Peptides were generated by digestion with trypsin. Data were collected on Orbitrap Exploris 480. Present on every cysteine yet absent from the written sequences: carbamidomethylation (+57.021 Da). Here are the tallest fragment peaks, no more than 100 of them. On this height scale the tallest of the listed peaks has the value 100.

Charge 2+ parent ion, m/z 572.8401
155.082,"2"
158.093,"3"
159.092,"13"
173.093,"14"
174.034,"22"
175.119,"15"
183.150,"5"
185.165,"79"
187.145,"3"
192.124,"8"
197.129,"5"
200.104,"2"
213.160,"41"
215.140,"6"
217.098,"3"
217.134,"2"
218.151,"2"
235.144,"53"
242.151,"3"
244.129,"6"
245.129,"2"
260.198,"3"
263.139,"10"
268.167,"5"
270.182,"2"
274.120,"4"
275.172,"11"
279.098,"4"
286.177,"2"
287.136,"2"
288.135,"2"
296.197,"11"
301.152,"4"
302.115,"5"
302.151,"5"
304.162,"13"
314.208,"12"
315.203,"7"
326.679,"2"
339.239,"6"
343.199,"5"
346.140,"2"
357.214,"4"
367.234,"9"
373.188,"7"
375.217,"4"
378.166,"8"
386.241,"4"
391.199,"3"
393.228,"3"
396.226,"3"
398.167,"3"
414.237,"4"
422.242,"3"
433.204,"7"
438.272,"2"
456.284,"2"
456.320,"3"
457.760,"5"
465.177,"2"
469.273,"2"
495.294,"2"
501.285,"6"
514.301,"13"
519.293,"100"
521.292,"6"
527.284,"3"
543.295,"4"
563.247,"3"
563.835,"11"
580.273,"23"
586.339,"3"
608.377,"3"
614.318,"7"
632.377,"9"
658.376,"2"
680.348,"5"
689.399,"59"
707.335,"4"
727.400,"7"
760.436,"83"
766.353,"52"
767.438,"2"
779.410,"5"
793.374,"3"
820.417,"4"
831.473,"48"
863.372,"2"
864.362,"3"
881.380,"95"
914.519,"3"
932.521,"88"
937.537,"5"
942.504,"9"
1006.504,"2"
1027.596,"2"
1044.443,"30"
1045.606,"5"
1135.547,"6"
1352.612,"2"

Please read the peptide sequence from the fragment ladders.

The neutral mass is 1143.666 Da for the 2+ precursor at m/z 572.8401.

We read the y series from the C-terminus, starting from water plus a proton (19.018):
y2 218.151: +199.133 = possibly A + K
y3 275.172: +57.021 = G
y4 422.242: +147.070 = F
y5 519.293: +97.051 = P
y6 632.377: +113.084 = L/I
y7 689.399: +57.022 = G
y8 760.436: +71.037 = A
y9 831.473: +71.037 = A
y10 932.521: +101.048 = T
y11 1045.606: +113.085 = L/I
From the last y ion to the whole peptide (MH+): 99.07 = V

The b series is read from the N-terminus and starts from a proton (1.007):
b2 213.160: +212.153 = possibly L/I + V
b3 314.208: +101.048 = T
b5 456.284: +142.076 = maybe A + A

These singly charged ions give only part of the sequence: VLTAAGLPFG(199.133 Da). Mass does not tell L from I, so L stands for either.

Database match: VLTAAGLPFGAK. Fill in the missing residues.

199.133 = AK (calculated 199.132)
Calculated mass 1143.665 Da; observed 1143.666 Da.

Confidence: 0.99
Identified fragments:
* 155.082 = int(TA-H2O)
* 173.093 = int(TA)
* 185.165 = a(2)
* 187.145 = int(LT-CO)
* 197.129 = int(LT-H2O)
* 200.104 = int(AAG)
* 213.160 = b(2)
* 215.140 = int(LT)
* 217.134 = int(PF-CO)
* 218.151 = y(2)
* 242.151 = int(AGL)
* 244.129 = int(TAA)
* 245.129 = int(PF)
* 268.167 = int(GLP)
* 275.172 = y(3)
* 286.177 = int(LTA)
* 296.197 = b(3)-H2O
* 301.152 = int(TAAG)
* 302.151 = int(PFG)
* 314.208 = b(3)
* 357.214 = int(LTAA)
* 367.234 = b(4)-H2O
* 373.188 = int(PFGA)
* 422.242 = y(4)
* 438.272 = b(5)-H2O
* 456.284 = b(5)
* 457.760 = y(10)-H2O++
* 495.294 = b(6)-H2O
* 514.301 = y(11)-H2O++
* 519.293 = y(5)
* 563.835 = p-H2O++
* 608.377 = b(7)-H2O
* 632.377 = y(6)
* 689.399 = y(7)
* 760.436 = y(8)
* 831.473 = y(9)
* 914.519 = y(10)-H2O
* 932.521 = y(10)
* 1027.596 = y(11)-H2O
* 1045.606 = y(11)
Further peaks fit a co-eluting peptide: VYDWFEER (2+), giving y(1) 175.119, b(2) 263.139, y(2) 304.162, b(3) 378.166, y(3) 433.204, y(4) 580.273, y(5) 766.353, y(6) 881.380, y(7) 1044.443